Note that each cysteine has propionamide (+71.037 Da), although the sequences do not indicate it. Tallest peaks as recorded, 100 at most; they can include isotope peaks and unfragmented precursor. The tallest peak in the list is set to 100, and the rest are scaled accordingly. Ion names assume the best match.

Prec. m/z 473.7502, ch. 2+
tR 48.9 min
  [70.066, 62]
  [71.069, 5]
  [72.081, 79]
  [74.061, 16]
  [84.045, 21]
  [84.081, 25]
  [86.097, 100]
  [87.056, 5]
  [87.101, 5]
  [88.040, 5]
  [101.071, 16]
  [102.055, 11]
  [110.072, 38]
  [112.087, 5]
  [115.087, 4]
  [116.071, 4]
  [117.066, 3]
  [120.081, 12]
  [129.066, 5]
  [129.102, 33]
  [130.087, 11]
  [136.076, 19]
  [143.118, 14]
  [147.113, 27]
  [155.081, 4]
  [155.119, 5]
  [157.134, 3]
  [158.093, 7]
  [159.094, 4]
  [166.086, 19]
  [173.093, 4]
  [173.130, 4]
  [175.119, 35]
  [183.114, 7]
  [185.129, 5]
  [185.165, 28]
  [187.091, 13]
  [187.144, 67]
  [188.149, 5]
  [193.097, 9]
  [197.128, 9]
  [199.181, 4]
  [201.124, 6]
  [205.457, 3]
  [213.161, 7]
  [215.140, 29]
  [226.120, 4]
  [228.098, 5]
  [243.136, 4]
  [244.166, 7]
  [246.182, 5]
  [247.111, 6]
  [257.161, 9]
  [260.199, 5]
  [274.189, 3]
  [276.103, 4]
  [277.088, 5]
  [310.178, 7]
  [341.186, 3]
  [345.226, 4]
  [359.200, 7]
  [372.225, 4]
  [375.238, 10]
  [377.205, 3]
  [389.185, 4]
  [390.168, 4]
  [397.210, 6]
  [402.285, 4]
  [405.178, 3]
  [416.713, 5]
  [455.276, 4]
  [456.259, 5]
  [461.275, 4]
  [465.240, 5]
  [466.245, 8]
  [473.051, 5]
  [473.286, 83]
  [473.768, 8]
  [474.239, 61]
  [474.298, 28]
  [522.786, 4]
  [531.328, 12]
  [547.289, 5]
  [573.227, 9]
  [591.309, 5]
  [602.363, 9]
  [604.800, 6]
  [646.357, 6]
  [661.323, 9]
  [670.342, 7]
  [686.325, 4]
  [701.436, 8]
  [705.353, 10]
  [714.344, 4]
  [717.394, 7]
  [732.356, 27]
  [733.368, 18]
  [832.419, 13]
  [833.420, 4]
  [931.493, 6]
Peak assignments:
74.061 a1+
84.081 imm(K-NH3)
86.097 imm(L/I)
87.101 imm(L/I) 13C
129.102 y1-H2O+
130.087 y1-NH3+
136.076 imm(Y)
147.113 y1+
187.144 a2+
188.149 a2+ 13C
197.128 b2-H2O+
215.140 b2+
310.178 y2+
397.210 y3+
465.240 parent-NH3++
661.323 y5+
714.344 y6-H2O+
732.356 y6+
Best match: TLATYSYK (almost certain, 99%)
Modified residues: none
Calculated monoisotopic mass: 945.4807 Da
Cleavages seen: 5 of 7
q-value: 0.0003
Species: Homo sapiens
Observed mass: 945.486 Da
Order taken from the database: T1-L2, T4-Y5

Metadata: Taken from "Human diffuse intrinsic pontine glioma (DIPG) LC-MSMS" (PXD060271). The sample derives from Homo sapiens. The peptides come from proteins digested with trypsin. Precursors were fragmented using HCD; instrument: Q Exactive HF.